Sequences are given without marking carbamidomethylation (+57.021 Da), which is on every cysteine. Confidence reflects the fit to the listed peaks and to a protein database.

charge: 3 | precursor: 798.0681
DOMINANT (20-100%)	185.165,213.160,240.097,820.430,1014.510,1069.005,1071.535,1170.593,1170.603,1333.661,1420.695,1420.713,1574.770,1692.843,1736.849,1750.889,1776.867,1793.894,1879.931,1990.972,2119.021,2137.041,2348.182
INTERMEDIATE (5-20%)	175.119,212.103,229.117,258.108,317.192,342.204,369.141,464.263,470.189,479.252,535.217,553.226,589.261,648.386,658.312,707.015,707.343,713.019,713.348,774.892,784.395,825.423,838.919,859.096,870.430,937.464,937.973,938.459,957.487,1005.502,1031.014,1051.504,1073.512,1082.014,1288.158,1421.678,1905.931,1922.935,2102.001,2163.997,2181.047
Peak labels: 175.119 (y1 +R), 317.192 (y3 +AA), 464.263 (y4 +F), 648.386 (y6 +AL), 820.430 (y8 +GD), 957.487 (y9 +H), 479.252 (y9^2+), 1014.510 (y10 +G), 1071.535 (y11 +G), 1170.603 (y12 +V), 1333.661 (y13 +Y), 1420.695 (y14 +S), 1692.843 (y16 +TK(carb)), 1793.894 (y17 +T), 1922.935 (y18 +E), 213.160 (b2 +LV), 342.204 (b3 +E), 1574.770 (y15-NH3), 1776.867 (y17-NH3), 1905.931 (y18-NH3), 1082.014 (y20-NH3^2+), 185.165 (a2), 229.117 (int VE), 240.097 (int EQ-H2O), 258.108 (int EQ)
Match: LVEQETTK(carb)SYVGGHGDALFAAR (prob. 0.35) / something unlisted (prob. 0.65)
Observed mass: 2391.182 Da

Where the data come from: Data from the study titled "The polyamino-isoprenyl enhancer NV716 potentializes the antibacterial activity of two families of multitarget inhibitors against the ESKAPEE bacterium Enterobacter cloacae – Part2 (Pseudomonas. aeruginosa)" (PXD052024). The sample was sourced from Pseudomonas aeruginosa BWHPSA046. Conditions of this sample: strain: PAO1; material: total cell lysate; extract: streptavidin enrichment of desthiobiotin-clicked proteins. The proteins underwent trypsin digestion. These spectra were measured on Q Exactive Plus. The software merged each recognised isotope cluster into one peak at charge 1.